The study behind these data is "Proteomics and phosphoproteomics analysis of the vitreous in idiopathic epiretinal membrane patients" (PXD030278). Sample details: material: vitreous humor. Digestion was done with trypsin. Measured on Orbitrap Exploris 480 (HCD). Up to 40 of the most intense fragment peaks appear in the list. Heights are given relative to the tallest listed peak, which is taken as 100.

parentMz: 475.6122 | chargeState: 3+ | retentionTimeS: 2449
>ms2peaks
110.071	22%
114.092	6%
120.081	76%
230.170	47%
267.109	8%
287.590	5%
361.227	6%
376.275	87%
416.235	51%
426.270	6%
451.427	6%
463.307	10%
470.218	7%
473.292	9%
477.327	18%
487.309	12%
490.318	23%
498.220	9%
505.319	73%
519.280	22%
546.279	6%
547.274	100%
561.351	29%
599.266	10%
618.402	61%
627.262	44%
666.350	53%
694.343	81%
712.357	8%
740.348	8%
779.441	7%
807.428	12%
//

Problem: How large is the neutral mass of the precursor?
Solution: Neutral mass: 1423.815 Da; formula: (m/z − 1.00728) × 3.

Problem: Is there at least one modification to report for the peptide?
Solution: Yes, the peptide is modified: a TMT 6/10/11-plex tag on the N-terminus and a TMT 6/10/11-plex tag on K8.

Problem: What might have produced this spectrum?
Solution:
  [TMT6plex]-GEMFILEK[TMT6plex] - high, 99%

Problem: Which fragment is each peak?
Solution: imm F = 120.08, tag ion = 230.17, y1 = 376.28, b2 = 416.24, y2-H2O = 487.31, y2 = 505.32, a3 = 519.28, b3 = 547.27, y3 = 618.40, a4 = 666.35, b4 = 694.34, b5 = 807.43

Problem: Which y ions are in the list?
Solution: y1, y2 and y3.

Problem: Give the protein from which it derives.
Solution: Beta-crystallin B1 (CRYBB1, P53674), residues 111 to 118.

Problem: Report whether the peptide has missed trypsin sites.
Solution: No site was missed.